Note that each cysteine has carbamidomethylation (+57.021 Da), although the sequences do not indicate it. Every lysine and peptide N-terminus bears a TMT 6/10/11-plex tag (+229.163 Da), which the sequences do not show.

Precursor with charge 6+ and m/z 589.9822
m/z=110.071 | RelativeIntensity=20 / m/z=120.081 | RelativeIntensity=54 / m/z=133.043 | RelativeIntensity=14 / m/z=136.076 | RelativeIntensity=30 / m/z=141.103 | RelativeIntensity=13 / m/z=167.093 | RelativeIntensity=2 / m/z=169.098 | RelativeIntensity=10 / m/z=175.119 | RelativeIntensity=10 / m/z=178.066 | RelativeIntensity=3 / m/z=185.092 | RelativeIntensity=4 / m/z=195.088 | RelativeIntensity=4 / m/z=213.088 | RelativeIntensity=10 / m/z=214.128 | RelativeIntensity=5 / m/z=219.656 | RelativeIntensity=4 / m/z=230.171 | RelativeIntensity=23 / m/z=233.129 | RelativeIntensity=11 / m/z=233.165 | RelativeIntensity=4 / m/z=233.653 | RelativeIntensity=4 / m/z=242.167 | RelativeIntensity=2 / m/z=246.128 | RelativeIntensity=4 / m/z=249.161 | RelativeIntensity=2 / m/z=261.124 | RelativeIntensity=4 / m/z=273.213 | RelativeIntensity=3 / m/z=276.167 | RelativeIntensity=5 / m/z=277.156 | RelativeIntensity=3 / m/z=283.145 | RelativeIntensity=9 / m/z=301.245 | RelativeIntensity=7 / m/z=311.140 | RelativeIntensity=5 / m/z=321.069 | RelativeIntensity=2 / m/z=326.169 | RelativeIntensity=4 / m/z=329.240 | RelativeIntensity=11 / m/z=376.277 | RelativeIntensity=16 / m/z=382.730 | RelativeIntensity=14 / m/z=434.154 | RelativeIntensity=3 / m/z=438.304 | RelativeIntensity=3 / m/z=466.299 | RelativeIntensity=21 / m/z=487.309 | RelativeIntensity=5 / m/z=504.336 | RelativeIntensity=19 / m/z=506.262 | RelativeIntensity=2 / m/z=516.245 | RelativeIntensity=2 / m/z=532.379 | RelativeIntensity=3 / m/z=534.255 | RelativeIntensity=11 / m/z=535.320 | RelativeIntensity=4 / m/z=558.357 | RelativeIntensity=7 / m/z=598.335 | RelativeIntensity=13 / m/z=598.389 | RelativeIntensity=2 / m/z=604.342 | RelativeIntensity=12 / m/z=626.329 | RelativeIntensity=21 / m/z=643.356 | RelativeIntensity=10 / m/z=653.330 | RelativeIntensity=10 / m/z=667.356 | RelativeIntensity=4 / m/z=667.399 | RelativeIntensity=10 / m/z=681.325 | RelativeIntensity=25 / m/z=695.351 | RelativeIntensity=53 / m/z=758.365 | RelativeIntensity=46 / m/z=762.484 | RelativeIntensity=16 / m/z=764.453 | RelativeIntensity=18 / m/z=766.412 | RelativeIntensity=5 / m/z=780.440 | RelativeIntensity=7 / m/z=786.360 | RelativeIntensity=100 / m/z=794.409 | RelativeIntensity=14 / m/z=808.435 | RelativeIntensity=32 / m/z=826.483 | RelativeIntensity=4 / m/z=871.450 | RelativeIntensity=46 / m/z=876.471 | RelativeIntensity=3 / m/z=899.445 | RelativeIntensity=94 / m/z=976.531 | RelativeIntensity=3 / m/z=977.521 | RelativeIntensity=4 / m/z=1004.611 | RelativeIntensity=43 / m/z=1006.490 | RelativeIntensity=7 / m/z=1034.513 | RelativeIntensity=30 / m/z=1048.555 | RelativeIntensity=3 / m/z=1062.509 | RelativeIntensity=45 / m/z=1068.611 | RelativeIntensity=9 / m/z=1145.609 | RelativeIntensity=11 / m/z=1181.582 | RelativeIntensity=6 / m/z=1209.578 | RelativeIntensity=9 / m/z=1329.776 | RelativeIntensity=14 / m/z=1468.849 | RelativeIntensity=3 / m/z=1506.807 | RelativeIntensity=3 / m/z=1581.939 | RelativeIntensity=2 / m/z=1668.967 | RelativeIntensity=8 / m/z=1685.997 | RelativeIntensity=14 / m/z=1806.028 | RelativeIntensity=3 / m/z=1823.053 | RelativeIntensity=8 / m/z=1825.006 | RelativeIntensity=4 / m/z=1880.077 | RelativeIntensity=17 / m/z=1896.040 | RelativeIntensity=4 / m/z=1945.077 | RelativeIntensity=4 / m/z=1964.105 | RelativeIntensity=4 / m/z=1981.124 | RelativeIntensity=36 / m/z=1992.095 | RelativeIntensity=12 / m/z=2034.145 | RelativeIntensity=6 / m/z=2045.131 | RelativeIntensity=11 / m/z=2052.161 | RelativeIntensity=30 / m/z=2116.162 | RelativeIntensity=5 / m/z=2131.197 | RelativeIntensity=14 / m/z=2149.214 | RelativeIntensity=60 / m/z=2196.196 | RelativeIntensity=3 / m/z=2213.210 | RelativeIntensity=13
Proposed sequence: VHCCLYFIPATGHSLRPLDIEFM(ox)KR
Match confidence: secure
Could also be: n/a
Molecular formula: C154[13C]8H254N40[15N]2O40S3
Theoretical neutral mass: 3533.8504 Da
Precursor error: -0.2 ppm
Intensity explained: 65%
From protein: Septin-9 (SEPTIN9, Q9UHD8)
Position in protein: 408-432
Organism: Homo sapiens
Observed mass: 3533.850 Da
Ion assignments: y1 = 175.119; y2 = 532.379; y4 = 826.483; y4^3+ = 276.167; y6 = 1068.611; y15 = 2045.131; y16 = 2116.162; y17 = 2213.210; b1 = 329.240; b2 = 466.299; b2^2+ = 233.653; b3 = 626.329; b4 = 786.360; b5 = 899.445; b6 = 1062.509; b7 = 1209.578; y4-CH4SO = 762.484; y6-CH4SO = 1004.611; y9-CH4SO = 1329.776; y12-CH4SO = 1685.997; y13-CH4SO = 1823.053; y14-CH4SO = 1880.077; y15-CH4SO = 1981.124; y16-CH4SO = 2052.161; y17-CH4SO = 2149.214; y17-NH3 = 2196.196; a1 = 301.245; a2 = 438.304; a3 = 598.335; a4 = 758.365; a5 = 871.450; a6 = 1034.513; a7 = 1181.582; int CCL = 434.154; imm(H) = 110.071; imm(F) = 120.081; imm(C(cam)) = 133.043; imm(Y) = 136.076; cleaved tag = 230.171

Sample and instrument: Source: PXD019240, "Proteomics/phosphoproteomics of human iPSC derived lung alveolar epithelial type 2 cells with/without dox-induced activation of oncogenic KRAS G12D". organism=Homo sapiens. Sample details: strain: iPSC line with NKX2-1 GFP and SFTPC tdTomato reporters; material: iPSC-derived alveolar epithelial type 2 cells; genotype: doxycycline-inducible KRAS G12D in AAVS1; extract: whole proteome; tmt mix: doxycycline vs vehicle. Peptides were generated by digestion with trypsin. What were the spectra measured on? Q Exactive HF-X. The software merged each recognised isotope cluster into one peak at charge 1.